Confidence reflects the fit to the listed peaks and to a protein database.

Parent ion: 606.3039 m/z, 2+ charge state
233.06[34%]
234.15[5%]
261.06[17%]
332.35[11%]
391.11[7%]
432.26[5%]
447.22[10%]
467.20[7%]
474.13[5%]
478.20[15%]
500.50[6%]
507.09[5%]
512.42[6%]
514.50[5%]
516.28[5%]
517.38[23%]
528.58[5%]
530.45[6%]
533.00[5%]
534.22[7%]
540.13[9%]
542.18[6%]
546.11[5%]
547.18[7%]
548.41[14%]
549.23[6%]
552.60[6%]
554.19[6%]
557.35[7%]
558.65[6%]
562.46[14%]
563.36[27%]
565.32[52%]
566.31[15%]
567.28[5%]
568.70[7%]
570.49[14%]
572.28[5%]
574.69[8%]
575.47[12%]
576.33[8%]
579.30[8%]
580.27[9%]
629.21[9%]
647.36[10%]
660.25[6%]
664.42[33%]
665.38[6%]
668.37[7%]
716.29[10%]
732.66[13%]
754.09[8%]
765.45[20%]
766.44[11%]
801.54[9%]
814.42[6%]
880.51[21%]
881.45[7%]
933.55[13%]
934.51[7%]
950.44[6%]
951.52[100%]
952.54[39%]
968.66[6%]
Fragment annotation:
y3 +M[Oxidation]PK: 391.11
y4 +S: 478.20
y5 +S: 565.32
y6 +V: 664.42
y7 +T: 765.45
y8 +D: 880.51
y9 +A: 951.52
b3 +FIA: 332.35
b4 +D: 447.22
b5 +T: 548.41
b6 +V: 647.36
y9-H2O: 933.55
b9-H2O: 950.44
a2: 233.06
b5 13C: 549.23
y5 13C: 566.31
y6 13C: 665.38
y7 13C: 766.44
y8 13C: 881.45
y9 13C: 952.54
Candidate sequences: {"FIADTVSSM[Oxidation]PK": "99%"}
PTMs: oxidation on M9; Monoisotopic mass: 1210.5904 Da; Precursor mass error: +2.4 ppm; Cleavages seen: 7 of 10; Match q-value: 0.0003

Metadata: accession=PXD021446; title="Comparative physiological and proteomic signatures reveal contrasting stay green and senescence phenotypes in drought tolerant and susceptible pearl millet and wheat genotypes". The study's record names Triticum aestivum and [Pennisetum] glaucum subsp. monodii. SDS/phenol protein extraction, SDS-PAGE pre-fractionation, in-gel trypsin digestion; 1 µg peptides on EASY-Spray C18 50 cm column, 90 min gradient, nESI-MS/MS on LTQ Orbitrap Elite, top-20 CID data-dependent acquisition; NSAF label-free quantification. Conditions of this sample: extract: total protein, SDS-PAGE pre-fractionated, in-gel tryptic digest. Protease used: trypsin. Instrument: LTQ Orbitrap Elite (fragmentation by CID). Low-resolution MS/MS; allow 0.5 m/z on fragment masses.